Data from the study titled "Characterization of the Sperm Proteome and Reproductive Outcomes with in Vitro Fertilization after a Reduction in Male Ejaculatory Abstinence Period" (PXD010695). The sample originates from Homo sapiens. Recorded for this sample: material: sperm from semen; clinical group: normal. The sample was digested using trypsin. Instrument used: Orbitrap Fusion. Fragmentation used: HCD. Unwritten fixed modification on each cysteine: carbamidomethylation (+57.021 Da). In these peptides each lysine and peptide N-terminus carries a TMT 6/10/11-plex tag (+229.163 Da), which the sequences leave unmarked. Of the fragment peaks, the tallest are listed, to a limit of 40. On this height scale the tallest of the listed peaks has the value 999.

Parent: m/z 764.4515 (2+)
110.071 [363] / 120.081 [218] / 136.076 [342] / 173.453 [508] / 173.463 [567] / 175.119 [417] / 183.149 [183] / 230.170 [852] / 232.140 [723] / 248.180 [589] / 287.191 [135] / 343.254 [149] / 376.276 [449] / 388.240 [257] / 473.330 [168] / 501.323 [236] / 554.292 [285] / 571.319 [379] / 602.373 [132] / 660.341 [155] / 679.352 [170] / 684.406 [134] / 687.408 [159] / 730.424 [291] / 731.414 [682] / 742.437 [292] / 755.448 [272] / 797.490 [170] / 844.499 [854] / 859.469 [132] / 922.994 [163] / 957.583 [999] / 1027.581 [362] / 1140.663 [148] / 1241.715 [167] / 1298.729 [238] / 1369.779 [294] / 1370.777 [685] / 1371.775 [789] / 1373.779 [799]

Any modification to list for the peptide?
No, there is none to report.

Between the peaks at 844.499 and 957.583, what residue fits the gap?
The interval measures 113.084 and matches leucine or isoleucine (L/I), residue mass 113.084.

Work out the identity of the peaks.
175.119 -> y1; 232.140 -> y2; 571.319 -> y5; 684.406 -> y6; 797.490 -> y7; 1027.581 -> y9; 1140.663 -> y10; 1241.715 -> y11; 287.191 -> b1; 388.240 -> b2; 501.323 -> b3; 602.373 -> b4; 731.414 -> b5; 844.499 -> b6; 957.583 -> b7; 554.292 -> y5-NH3; 473.330 -> a3; 755.448 -> p-H2O²⁺; 230.170 -> intact tag

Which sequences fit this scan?
#1 GTITELIPIEGR - 99%

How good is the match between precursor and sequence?
By calculation the m/z is 764.4508, which means an error of +0.9 ppm.

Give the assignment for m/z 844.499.
Identity of m/z 844.499: b6 - the first 6 residues (GTITEL), charge 1+.